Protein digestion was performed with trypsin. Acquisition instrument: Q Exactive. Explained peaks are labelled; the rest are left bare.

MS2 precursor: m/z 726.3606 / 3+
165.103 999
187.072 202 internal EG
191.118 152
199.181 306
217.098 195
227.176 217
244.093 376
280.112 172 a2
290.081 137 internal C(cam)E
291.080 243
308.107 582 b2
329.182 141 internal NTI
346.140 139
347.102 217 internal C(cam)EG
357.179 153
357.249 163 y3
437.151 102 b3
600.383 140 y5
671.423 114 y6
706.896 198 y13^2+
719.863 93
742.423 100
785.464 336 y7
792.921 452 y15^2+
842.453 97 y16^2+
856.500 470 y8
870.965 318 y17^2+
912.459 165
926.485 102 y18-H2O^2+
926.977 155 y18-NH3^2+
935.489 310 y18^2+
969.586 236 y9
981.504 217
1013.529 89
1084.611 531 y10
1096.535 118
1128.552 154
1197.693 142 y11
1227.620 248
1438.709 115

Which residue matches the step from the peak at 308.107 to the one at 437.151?
The separation is 129.044, consistent with glutamate (E) at residue mass 129.043.

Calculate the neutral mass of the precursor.
The expression (m/z − 1.00728) × 3 evaluates to 2176.060 Da.

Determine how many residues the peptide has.
The peptide has 20 residues.

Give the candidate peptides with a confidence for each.
FC(cam)EGVGDNTIDIANASRPIK (confident)